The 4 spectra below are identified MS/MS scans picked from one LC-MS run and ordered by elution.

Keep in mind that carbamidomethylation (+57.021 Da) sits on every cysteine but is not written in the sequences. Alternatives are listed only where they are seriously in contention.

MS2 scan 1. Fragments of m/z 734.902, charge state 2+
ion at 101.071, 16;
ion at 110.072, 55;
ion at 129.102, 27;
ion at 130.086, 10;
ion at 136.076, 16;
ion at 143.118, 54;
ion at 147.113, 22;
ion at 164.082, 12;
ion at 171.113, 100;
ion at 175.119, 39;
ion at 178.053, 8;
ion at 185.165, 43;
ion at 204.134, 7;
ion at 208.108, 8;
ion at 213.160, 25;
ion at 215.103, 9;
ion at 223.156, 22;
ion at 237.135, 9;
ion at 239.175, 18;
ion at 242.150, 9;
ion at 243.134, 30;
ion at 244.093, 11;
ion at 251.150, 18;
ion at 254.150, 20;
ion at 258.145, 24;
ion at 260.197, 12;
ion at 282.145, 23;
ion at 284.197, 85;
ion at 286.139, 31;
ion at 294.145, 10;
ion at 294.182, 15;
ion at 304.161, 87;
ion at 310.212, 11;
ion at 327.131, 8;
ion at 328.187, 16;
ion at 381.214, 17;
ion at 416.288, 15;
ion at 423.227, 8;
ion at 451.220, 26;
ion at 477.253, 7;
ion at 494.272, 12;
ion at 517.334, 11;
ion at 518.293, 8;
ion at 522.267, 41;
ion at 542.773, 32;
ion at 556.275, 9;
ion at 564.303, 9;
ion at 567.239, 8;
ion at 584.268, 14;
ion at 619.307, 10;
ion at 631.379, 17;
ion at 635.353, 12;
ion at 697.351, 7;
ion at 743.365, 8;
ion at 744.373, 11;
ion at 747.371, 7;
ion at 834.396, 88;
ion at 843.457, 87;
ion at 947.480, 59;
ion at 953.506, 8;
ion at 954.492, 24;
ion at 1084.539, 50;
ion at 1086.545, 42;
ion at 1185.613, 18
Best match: AVLVDQPN[+0.9840]NTGVLK [highly likely]
Assigned peaks:
ion at 101.071, 16 imm. Q;
ion at 110.072, 55 unassigned;
ion at 129.102, 27 y1-H2O+;
ion at 130.086, 10 y1-NH3+;
ion at 136.076, 16 unassigned;
ion at 143.118, 54 a2+;
ion at 147.113, 22 y1+;
ion at 164.082, 12 unassigned;
ion at 171.113, 100 b2+;
ion at 175.119, 39 unassigned;
ion at 178.053, 8 unassigned;
ion at 185.165, 43 unassigned;
ion at 204.134, 7 unassigned;
ion at 208.108, 8 unassigned;
ion at 213.160, 25 unassigned;
ion at 215.103, 9 unassigned;
ion at 223.156, 22 unassigned;
ion at 237.135, 9 unassigned;
ion at 239.175, 18 unassigned;
ion at 242.150, 9 unassigned;
ion at 243.134, 30 unassigned;
ion at 244.093, 11 unassigned;
ion at 251.150, 18 unassigned;
ion at 254.150, 20 unassigned;
ion at 258.145, 24 int(TGV);
ion at 260.197, 12 y2+;
ion at 282.145, 23 unassigned;
ion at 284.197, 85 b3+;
ion at 286.139, 31 unassigned;
ion at 294.145, 10 unassigned;
ion at 294.182, 15 unassigned;
ion at 304.161, 87 unassigned;
ion at 310.212, 11 unassigned;
ion at 327.131, 8 int(PN[+0.9840]N);
ion at 328.187, 16 int(LVD);
ion at 381.214, 17 unassigned;
ion at 416.288, 15 y4+;
ion at 423.227, 8 unassigned;
ion at 451.220, 26 unassigned;
ion at 477.253, 7 y9-H2O++;
ion at 494.272, 12 unassigned;
ion at 517.334, 11 y5+;
ion at 518.293, 8 unassigned;
ion at 522.267, 41 unassigned;
ion at 542.773, 32 unassigned;
ion at 556.275, 9 unassigned;
ion at 564.303, 9 unassigned;
ion at 567.239, 8 unassigned;
ion at 584.268, 14 int(PN[+0.9840]NTGV);
ion at 619.307, 10 unassigned;
ion at 631.379, 17 y6+;
ion at 635.353, 12 unassigned;
ion at 697.351, 7 unassigned;
ion at 743.365, 8 unassigned;
ion at 744.373, 11 unassigned;
ion at 747.371, 7 unassigned;
ion at 834.396, 88 unassigned;
ion at 843.457, 87 y8+;
ion at 947.480, 59 unassigned;
ion at 953.506, 8 y9-H2O+;
ion at 954.492, 24 y9-NH3+;
ion at 1084.539, 50 unassigned;
ion at 1086.545, 42 y10+;
ion at 1185.613, 18 y11+

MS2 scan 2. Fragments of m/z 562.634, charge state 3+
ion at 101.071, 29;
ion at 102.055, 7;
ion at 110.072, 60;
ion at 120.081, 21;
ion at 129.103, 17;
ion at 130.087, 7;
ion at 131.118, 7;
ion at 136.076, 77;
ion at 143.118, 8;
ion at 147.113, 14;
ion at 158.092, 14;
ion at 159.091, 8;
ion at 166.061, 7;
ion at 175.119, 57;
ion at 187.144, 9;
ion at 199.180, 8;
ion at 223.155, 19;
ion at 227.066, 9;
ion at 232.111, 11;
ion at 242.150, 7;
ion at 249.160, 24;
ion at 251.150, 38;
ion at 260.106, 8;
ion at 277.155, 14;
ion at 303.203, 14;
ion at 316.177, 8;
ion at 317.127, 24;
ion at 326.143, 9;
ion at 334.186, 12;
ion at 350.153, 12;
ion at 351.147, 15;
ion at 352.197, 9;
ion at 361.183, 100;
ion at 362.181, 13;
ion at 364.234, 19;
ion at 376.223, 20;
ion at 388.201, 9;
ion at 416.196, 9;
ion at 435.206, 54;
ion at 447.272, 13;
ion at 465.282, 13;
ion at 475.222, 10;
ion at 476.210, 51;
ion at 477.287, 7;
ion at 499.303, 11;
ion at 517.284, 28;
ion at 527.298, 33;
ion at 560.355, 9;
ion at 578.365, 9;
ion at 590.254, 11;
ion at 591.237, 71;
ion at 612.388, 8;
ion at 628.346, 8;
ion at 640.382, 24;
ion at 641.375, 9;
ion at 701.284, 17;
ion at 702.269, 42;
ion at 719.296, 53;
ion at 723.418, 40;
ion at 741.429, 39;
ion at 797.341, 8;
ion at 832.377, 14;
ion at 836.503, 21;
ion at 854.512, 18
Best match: YLIHITLLQDN[+0.9840]GER [almost certain]
Assigned peaks:
ion at 101.071, 29 imm. Q;
ion at 102.055, 7 imm. E;
ion at 110.072, 60 imm. H;
ion at 120.081, 21 unassigned;
ion at 129.103, 17 unassigned;
ion at 130.087, 7 unassigned;
ion at 131.118, 7 unassigned;
ion at 136.076, 77 imm. Y;
ion at 143.118, 8 unassigned;
ion at 147.113, 14 unassigned;
ion at 158.092, 14 y1-NH3+;
ion at 159.091, 8 unassigned;
ion at 166.061, 7 unassigned;
ion at 175.119, 57 y1+;
ion at 187.144, 9 unassigned;
ion at 199.180, 8 unassigned;
ion at 223.155, 19 int(IH-CO);
ion at 227.066, 9 unassigned;
ion at 232.111, 11 unassigned;
ion at 242.150, 7 int(LQ);
ion at 249.160, 24 a2+;
ion at 251.150, 38 int(IH);
ion at 260.106, 8 unassigned;
ion at 277.155, 14 b2+;
ion at 303.203, 14 unassigned;
ion at 316.177, 8 unassigned;
ion at 317.127, 24 unassigned;
ion at 326.143, 9 unassigned;
ion at 334.186, 12 int(HIT-H2O);
ion at 350.153, 12 unassigned;
ion at 351.147, 15 y6-H2O++;
ion at 352.197, 9 int(HIT);
ion at 361.183, 100 y3+;
ion at 362.181, 13 unassigned;
ion at 364.234, 19 int(LIH);
ion at 376.223, 20 unassigned;
ion at 388.201, 9 unassigned;
ion at 416.196, 9 unassigned;
ion at 435.206, 54 unassigned;
ion at 447.272, 13 unassigned;
ion at 465.282, 13 int(IHIT);
ion at 475.222, 10 unassigned;
ion at 476.210, 51 y4+;
ion at 477.287, 7 unassigned;
ion at 499.303, 11 a4+;
ion at 517.284, 28 unassigned;
ion at 527.298, 33 b4+;
ion at 560.355, 9 unassigned;
ion at 578.365, 9 unassigned;
ion at 590.254, 11 unassigned;
ion at 591.237, 71 y5+;
ion at 612.388, 8 a5+;
ion at 628.346, 8 unassigned;
ion at 640.382, 24 b5+;
ion at 641.375, 9 unassigned;
ion at 701.284, 17 y6-H2O+;
ion at 702.269, 42 y6-NH3+;
ion at 719.296, 53 y6+;
ion at 723.418, 40 b6-H2O+;
ion at 741.429, 39 b6+;
ion at 797.341, 8 unassigned;
ion at 832.377, 14 y7+;
ion at 836.503, 21 b7-H2O+;
ion at 854.512, 18 b7+

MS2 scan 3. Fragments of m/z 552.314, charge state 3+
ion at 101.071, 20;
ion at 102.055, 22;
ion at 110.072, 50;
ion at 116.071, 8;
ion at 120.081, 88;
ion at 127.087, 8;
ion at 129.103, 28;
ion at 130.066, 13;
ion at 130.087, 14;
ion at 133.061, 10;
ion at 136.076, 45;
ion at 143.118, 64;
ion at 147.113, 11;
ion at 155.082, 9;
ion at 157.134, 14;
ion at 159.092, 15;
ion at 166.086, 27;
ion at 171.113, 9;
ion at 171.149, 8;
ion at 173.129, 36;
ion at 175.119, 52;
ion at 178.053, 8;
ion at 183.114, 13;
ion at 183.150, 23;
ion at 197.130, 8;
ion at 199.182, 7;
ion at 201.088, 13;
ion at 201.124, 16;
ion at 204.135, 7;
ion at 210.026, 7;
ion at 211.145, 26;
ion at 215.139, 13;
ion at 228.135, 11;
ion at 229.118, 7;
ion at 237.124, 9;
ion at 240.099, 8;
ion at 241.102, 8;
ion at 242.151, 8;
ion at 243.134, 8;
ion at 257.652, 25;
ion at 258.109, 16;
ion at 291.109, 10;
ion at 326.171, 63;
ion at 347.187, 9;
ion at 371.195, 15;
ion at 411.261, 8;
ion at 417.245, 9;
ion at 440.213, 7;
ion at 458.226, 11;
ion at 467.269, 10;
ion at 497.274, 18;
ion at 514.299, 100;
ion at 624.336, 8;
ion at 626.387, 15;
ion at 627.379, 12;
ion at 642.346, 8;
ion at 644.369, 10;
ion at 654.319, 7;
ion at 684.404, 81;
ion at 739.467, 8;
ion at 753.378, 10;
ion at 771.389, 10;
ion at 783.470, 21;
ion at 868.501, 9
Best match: TVQELAEVVGIPLER picked at isotope +2 [almost certain]
Assigned peaks:
ion at 101.071, 20 imm. Q;
ion at 102.055, 22 imm. E;
ion at 110.072, 50 unassigned;
ion at 116.071, 8 unassigned;
ion at 120.081, 88 unassigned;
ion at 127.087, 8 unassigned;
ion at 129.103, 28 unassigned;
ion at 130.066, 13 unassigned;
ion at 130.087, 14 unassigned;
ion at 133.061, 10 unassigned;
ion at 136.076, 45 unassigned;
ion at 143.118, 64 unassigned;
ion at 147.113, 11 unassigned;
ion at 155.082, 9 unassigned;
ion at 157.134, 14 unassigned;
ion at 159.092, 15 unassigned;
ion at 166.086, 27 unassigned;
ion at 171.113, 9 unassigned;
ion at 171.149, 8 unassigned;
ion at 173.129, 36 a2+;
ion at 175.119, 52 y1+;
ion at 178.053, 8 unassigned;
ion at 183.114, 13 b2-H2O+;
ion at 183.150, 23 unassigned;
ion at 197.130, 8 unassigned;
ion at 199.182, 7 unassigned;
ion at 201.088, 13 unassigned;
ion at 201.124, 16 b2+;
ion at 204.135, 7 unassigned;
ion at 210.026, 7 unassigned;
ion at 211.145, 26 unassigned;
ion at 215.139, 13 unassigned;
ion at 228.135, 11 unassigned;
ion at 229.118, 7 unassigned;
ion at 237.124, 9 unassigned;
ion at 240.099, 8 unassigned;
ion at 241.102, 8 unassigned;
ion at 242.151, 8 unassigned;
ion at 243.134, 8 unassigned;
ion at 257.652, 25 y4++;
ion at 258.109, 16 unassigned;
ion at 291.109, 10 unassigned;
ion at 326.171, 63 unassigned;
ion at 347.187, 9 unassigned;
ion at 371.195, 15 int(QEL);
ion at 411.261, 8 unassigned;
ion at 417.245, 9 y3+;
ion at 440.213, 7 b4-H2O+;
ion at 458.226, 11 b4+;
ion at 467.269, 10 unassigned;
ion at 497.274, 18 y4-NH3+;
ion at 514.299, 100 y4+;
ion at 624.336, 8 b6-H2O+;
ion at 626.387, 15 unassigned;
ion at 627.379, 12 y5+;
ion at 642.346, 8 b6+;
ion at 644.369, 10 unassigned;
ion at 654.319, 7 unassigned;
ion at 684.404, 81 y6+;
ion at 739.467, 8 unassigned;
ion at 753.378, 10 b7-H2O+;
ion at 771.389, 10 b7+;
ion at 783.470, 21 y7+;
ion at 868.501, 9 unassigned

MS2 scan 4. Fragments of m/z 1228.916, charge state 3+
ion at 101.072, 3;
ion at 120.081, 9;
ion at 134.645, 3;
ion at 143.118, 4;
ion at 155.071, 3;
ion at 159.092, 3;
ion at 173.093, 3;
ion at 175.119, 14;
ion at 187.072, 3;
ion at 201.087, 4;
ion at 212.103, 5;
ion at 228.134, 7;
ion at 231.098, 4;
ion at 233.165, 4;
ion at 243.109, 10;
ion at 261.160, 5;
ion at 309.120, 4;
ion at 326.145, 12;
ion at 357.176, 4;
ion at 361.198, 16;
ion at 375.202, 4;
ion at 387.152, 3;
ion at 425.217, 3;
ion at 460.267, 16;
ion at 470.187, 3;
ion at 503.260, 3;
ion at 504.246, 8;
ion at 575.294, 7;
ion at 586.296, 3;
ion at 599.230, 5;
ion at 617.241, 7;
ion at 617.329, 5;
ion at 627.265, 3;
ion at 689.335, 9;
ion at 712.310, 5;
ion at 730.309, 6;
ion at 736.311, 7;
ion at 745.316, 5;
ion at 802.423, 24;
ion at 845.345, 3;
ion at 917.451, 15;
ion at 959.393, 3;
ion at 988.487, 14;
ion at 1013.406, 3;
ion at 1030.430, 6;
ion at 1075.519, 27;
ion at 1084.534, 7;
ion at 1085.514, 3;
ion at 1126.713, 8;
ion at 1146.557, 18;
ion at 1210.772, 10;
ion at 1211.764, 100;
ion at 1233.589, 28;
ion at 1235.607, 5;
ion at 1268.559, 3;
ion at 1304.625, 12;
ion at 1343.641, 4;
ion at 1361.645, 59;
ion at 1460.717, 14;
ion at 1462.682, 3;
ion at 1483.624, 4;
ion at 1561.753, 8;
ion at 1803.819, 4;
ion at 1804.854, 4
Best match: AEGETEIDNATSSTTLFINQTVGASASADLNDVWR picked at isotope +1 [highly likely] or AEGETEIDNATSSTTLFIN[+0.9840]QTVGASASADLNDVWR [less likely]
Either deamidation, or the instrument picked a heavier isotope.
Assigned peaks, assuming the first:
ion at 101.072, 3 imm. Q;
ion at 120.081, 9 imm. F;
ion at 134.645, 3 unassigned;
ion at 143.118, 4 unassigned;
ion at 155.071, 3 unassigned;
ion at 159.092, 3 imm. W;
ion at 173.093, 3 a2+;
ion at 175.119, 14 y1+;
ion at 187.072, 3 int(EG);
ion at 201.087, 4 b2+;
ion at 212.103, 5 unassigned;
ion at 228.134, 7 int(IN);
ion at 231.098, 4 int(ET);
ion at 233.165, 4 int(LF-CO);
ion at 243.109, 10 int(NQ);
ion at 261.160, 5 int(LF);
ion at 309.120, 4 unassigned;
ion at 326.145, 12 unassigned;
ion at 357.176, 4 unassigned;
ion at 361.198, 16 y2+;
ion at 375.202, 4 int(FIN);
ion at 387.152, 3 b4+;
ion at 425.217, 3 unassigned;
ion at 460.267, 16 y3+;
ion at 470.187, 3 b5-H2O+;
ion at 503.260, 3 int(FINQ);
ion at 504.246, 8 unassigned;
ion at 575.294, 7 y4+;
ion at 586.296, 3 unassigned;
ion at 599.230, 5 b6-H2O+;
ion at 617.241, 7 b6+;
ion at 617.329, 5 unassigned;
ion at 627.265, 3 unassigned;
ion at 689.335, 9 y5+;
ion at 712.310, 5 b7-H2O+;
ion at 730.309, 6 unassigned;
ion at 736.311, 7 unassigned;
ion at 745.316, 5 unassigned;
ion at 802.423, 24 y6+;
ion at 845.345, 3 b8+;
ion at 917.451, 15 y7+;
ion at 959.393, 3 b9+;
ion at 988.487, 14 y8+;
ion at 1013.406, 3 b10-NH3+;
ion at 1030.430, 6 b10+;
ion at 1075.519, 27 y9+;
ion at 1084.534, 7 unassigned;
ion at 1085.514, 3 unassigned;
ion at 1126.713, 8 unassigned;
ion at 1146.557, 18 y10+;
ion at 1210.772, 10 unassigned;
ion at 1211.764, 100 unassigned;
ion at 1233.589, 28 y11+;
ion at 1235.607, 5 unassigned;
ion at 1268.559, 3 unassigned;
ion at 1304.625, 12 y12+;
ion at 1343.641, 4 y13-H2O+;
ion at 1361.645, 59 y13+;
ion at 1460.717, 14 y14+;
ion at 1462.682, 3 unassigned;
ion at 1483.624, 4 unassigned;
ion at 1561.753, 8 y15+;
ion at 1803.819, 4 unassigned;
ion at 1804.854, 4 unassigned

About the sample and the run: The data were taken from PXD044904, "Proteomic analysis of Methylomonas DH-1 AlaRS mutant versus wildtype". The sample was taken from Methylomonas sp. The sample: strain: DH-1; material: cells; medium: nitrate mineral salts medium with 20% methane. For digestion, trypsin was used. Instrument and fragmentation method: Q Exactive Plus, HCD.